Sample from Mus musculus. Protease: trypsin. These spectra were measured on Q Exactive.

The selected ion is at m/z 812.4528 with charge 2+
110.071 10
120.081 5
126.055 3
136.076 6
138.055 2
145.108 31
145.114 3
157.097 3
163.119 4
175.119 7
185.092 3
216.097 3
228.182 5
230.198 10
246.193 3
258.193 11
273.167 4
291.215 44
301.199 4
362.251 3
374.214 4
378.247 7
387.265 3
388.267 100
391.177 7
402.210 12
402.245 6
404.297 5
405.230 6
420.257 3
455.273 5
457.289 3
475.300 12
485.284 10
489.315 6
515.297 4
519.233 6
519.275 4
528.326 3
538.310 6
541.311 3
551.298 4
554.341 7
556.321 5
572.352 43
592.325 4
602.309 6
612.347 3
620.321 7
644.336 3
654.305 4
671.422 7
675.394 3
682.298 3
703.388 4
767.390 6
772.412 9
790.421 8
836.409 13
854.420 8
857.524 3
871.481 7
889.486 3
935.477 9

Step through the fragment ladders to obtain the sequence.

Precursor at m/z 812.4528 and 2+, hence neutral mass 1622.891 Da.

y ions, from the C-terminus, starting at water plus a proton (19.018):
y1 291.215: +272.197 = K(+144.10)
y2 388.267: +97.052 = P
y3 475.300: +87.033 = S
y4 572.352: +97.052 = P
y5 671.422: +99.070 = V
y7 857.524: +186.102 = a gap consistent with S + V
From the final y ion to the whole peptide (MH+): 766.37 = an unread stretch

b-ion series, N-terminus onward, starting at 1.007 (a proton):
b1 258.193: +257.186 = L/I with the terminal +144.10
b2 405.230: +147.037 = M(+15.99)
b3 519.275: +114.045 = N
b4 620.321: +101.046 = T
b5 767.390: +147.069 = F
b6 854.420: +87.030 = S

Joining the ladders at b 854.420 and y 671.422: 99.06 = V

matched_peptide = [iTRAQ4plex]-IM[Oxidation]NTFSVVPSPK[iTRAQ4plex]; calculated_mass = 1622.895 Da. The steps do not tell L from I, so the letters chosen there are not shown by the ladders.

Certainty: 0.99
Ions assigned:
y2	388.27
y1	291.22
y4	572.35
whole tag	145.11
b6-18	836.41
y3	475.30
b1	258.19
a1	230.20
b7-18	935.48
b6-64	790.42
b6	854.42
b4	620.32
y5	671.42
y4-18	554.34
b4-18	602.31
b5	767.39
b2	405.23
immonium F	120.08
b3-64	455.27
b4-64	556.32
b5-64	703.39
b3	519.28
a4	592.33
y7-18^2	420.26
b7-64	889.49
y3-18	457.29
internal PS	185.09
internal PS-28	157.10
internal NT	216.10
y7	857.52